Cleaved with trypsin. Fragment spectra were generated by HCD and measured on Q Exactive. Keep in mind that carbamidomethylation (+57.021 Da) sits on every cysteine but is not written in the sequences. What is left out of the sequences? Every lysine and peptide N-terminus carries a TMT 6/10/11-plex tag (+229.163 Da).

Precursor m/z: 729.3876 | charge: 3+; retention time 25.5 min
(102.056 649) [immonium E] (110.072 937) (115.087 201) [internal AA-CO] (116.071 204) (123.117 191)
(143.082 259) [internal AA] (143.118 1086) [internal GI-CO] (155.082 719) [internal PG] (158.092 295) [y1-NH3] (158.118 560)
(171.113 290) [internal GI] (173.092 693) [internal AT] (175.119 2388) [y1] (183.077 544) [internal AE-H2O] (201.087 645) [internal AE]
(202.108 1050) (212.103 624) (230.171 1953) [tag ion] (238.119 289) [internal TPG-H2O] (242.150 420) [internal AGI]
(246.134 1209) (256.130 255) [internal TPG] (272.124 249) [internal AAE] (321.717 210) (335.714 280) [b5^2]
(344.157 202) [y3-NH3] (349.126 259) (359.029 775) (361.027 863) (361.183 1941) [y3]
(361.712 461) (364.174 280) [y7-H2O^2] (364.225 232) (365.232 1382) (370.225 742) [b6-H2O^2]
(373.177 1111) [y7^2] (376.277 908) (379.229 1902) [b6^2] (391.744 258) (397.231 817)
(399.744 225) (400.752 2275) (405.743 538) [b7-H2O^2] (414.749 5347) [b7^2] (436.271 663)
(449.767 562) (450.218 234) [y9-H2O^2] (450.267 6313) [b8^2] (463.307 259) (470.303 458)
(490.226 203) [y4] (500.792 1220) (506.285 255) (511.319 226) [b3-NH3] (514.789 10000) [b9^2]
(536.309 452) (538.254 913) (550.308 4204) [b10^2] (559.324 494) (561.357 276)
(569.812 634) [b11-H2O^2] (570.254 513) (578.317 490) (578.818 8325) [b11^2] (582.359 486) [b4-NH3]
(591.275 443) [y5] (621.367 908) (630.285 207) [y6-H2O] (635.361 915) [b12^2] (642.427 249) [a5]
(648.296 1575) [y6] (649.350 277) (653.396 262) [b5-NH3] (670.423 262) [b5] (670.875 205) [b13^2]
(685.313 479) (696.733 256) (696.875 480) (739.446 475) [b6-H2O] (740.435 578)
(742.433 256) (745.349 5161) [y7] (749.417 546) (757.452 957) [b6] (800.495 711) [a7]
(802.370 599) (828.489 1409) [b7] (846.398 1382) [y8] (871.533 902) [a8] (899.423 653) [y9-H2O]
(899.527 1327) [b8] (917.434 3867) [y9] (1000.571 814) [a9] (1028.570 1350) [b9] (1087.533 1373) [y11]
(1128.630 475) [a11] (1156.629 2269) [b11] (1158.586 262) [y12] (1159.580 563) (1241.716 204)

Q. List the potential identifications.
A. RAAAASAAEAGIATPGTEGER - very high, 99%

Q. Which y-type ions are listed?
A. y1, y3, y4, y5, y6, y7, y8, y9, y11 and y12.

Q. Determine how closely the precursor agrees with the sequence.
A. Taking 729.3836 as the calculated m/z, the error equals +5.5 ppm.

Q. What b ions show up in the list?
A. b5, b6, b7, b8, b9, b10, b11, b12 and b13.

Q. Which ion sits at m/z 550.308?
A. mz=550.308; ion=b10^2; description=the first 10 residues (RAAAASAAEA), charge 2+